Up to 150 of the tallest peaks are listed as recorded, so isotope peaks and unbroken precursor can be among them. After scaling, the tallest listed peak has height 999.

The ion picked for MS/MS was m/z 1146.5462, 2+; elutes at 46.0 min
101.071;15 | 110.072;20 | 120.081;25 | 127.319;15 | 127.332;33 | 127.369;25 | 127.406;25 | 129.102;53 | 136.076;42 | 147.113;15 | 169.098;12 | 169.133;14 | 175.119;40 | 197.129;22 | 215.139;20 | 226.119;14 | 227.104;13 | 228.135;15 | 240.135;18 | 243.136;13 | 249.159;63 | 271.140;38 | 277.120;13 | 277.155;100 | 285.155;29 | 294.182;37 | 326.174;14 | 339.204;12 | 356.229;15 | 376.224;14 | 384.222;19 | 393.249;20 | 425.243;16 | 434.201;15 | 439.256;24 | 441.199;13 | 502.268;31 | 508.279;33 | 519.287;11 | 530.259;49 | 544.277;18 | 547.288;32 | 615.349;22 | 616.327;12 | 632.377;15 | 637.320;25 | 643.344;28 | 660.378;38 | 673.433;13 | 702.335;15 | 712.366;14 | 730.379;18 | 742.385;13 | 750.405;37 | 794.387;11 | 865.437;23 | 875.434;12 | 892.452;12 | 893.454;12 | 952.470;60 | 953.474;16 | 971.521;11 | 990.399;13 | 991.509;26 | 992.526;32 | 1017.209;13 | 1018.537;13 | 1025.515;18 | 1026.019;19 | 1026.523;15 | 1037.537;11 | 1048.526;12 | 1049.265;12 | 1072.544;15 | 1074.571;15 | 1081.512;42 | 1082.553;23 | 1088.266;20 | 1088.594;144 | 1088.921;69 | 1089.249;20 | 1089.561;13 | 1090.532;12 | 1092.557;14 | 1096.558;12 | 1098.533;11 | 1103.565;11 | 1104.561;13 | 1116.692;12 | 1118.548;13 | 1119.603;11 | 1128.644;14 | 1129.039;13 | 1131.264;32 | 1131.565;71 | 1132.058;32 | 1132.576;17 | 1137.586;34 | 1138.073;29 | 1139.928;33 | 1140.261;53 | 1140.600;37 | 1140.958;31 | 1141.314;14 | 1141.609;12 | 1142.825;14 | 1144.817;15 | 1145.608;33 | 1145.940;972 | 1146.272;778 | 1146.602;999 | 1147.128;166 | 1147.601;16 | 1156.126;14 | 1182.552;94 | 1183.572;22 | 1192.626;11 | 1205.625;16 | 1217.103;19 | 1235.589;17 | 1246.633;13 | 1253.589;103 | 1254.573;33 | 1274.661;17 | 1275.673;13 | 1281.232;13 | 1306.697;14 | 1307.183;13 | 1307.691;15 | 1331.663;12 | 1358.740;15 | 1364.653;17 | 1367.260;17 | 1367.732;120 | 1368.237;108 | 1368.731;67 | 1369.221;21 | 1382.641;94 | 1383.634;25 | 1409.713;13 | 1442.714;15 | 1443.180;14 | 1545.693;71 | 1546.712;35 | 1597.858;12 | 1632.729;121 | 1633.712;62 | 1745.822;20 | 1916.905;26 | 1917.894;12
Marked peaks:
147.113 y1+ +K
294.182 y2+ +F
393.249 y3+ +V
508.279 y4+ +D
637.320 y5+ +E
750.405 y6+ +L
865.437 y7+ +D
952.470 y8+ +S
1081.512 y9+ +E
1182.552 y10+ +T
1253.589 y11+ +A
1382.641 y12+ +E
1545.693 y13+ +Y
1632.729 y14+ +S
1745.822 y15+ +L
1916.905 y17+ +GN
277.155 b2+ +LY
376.224 b3+ +V
547.288 b5+ +GN
660.378 b6+ +L
129.102 y1-H2O+
1235.589 y11-H2O+
530.259 b5-NH3+
643.344 b6-NH3+
730.379 b7-NH3+
892.452 b8-H2O+
893.454 b8-NH3+
249.159 a2+
632.377 a6+
215.139 int LE-CO
228.135 int NL
243.136 int LE
271.140 int VGN
285.155 int GNL
384.222 int VGNL
434.201 int YVGN
120.081 imm. F
136.076 imm. Y
953.474 y8+ isotope
1383.634 y12+ isotope
1917.894 y17+ isotope
Candidate peptides: {"LYVGNLSYEATESDLEDVFK": 0.99}
PTMs: none
Chemical formula: C103H154N22O37
Theoretical neutral mass: 2291.0845 Da
Mass error: -2.9 ppm
Bonds covered: 17 of 19
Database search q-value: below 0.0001
Species: Akkermansia muciniphila
Order not shown by the fragments: L1-Y2, G4-N5

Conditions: The sample was obtained from Akkermansia muciniphila ATCC BAA-835. Experimental condition: strain: MucT (ATCC BAA-835); material: cells; medium: basal medium; treatment: vehicle control; time: 21 h. Protease used: trypsin. Data were collected with HCD fragmentation on Orbitrap Exploris 480.